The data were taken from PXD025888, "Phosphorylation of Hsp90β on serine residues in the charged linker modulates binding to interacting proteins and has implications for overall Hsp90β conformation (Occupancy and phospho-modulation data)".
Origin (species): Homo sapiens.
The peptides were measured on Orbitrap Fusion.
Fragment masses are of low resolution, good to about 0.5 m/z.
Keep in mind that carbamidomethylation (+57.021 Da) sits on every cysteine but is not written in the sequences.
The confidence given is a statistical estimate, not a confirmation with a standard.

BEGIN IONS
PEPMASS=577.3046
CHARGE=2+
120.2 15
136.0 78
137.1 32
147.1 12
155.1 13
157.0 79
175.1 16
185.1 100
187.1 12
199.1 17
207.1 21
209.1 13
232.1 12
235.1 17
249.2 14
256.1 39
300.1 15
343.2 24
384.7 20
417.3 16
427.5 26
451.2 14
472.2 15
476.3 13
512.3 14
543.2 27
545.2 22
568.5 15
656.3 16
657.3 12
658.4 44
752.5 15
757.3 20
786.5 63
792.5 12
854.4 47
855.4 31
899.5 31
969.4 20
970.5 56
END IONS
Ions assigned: 155.1 y1, 343.2 y3, 472.2 y4, 543.2 y5, 656.3 y6, 757.3 y7, 854.4 y8, 969.4 y9, 185.1 b2, 300.1 b3, 476.3 y9-H2O²⁺, 157.0 a2, 568.5 prec-H2O²⁺, 855.4 y8+i
Proposed peptide: IADPTLAEMGK[Label:13C(6)15N(2)]
P(correct): 99%
Formula: C43[13C]6H84N10[15N]2O17S
Precursor error: +0.6 ppm
Explained intensity: 40%
Cleavages seen: 8 of 10
Measured neutral mass: 1152.595 Da
Residues whose order the peaks leave open: I1-A2, M9-G10